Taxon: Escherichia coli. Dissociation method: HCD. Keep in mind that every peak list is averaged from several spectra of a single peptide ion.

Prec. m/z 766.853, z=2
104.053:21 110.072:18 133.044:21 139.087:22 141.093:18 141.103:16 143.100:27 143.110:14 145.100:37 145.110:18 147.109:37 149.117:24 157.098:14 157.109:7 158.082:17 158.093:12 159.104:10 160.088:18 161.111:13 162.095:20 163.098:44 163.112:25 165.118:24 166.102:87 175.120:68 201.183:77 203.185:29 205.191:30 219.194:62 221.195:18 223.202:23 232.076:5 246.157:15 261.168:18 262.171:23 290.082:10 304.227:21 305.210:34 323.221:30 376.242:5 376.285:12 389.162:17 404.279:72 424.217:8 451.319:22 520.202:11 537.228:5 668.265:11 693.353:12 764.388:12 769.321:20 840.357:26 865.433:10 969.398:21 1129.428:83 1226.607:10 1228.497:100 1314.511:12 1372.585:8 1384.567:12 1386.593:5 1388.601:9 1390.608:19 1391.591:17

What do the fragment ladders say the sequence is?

The precursor ion at m/z 766.853 carries charge 2+, so its neutral mass is 1531.691 Da.

y ladder (C-terminus first), start = water + proton (19.018):
y1 175.120: +156.102 = R
y2 246.157: +71.037 = A
y ion 537.228: +291.071 = a stretch of undetermined residues
y ion 668.265: +131.037 = M
y ion 769.321: +101.056 = T
y ion 840.357: +71.036 = A
y ion 969.398: +129.041 = E
y ion 1129.428: +160.030 = a gap, perhaps C + G
Last y -> MH+ (whole peptide): 403.27 = V with the terminal +304.21

b ladder (N-terminus first), start = proton (1.007):
b1 404.279: +403.272 = V with the terminal +304.21
b3 693.353: +289.074 = a gap, perhaps C + W
b4 764.388: +71.035 = A
b5 865.433: +101.045 = T

Partial sequence: [iTRAQ8plex]-V<gap 160.030>EATM<gap 291.071>AR.

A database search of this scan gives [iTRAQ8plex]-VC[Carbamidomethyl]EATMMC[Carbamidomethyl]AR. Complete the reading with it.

160.030 = C[Carbamidomethyl] (calculated 160.031)
291.071 = MC[Carbamidomethyl] (calculated 291.071)
Total: 1531.692 Da calculated, 1531.691 Da from the precursor.

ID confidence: 99%
Peak annotations: 175.120 is y1, 246.157 is y2, 537.228 is y4, 668.265 is y5, 769.321 is y6, 840.357 is y7, 969.398 is y8, 1129.428 is y9, 404.279 is b1, 693.353 is b3, 764.388 is b4, 865.433 is b5, 157.109 is y1-H2O, 158.093 is y1-NH3, 389.162 is y3-NH3, 520.202 is y4-NH3, 376.285 is a1, 104.053 is immonium M, 133.044 is immonium C(cam), 305.210 is whole tag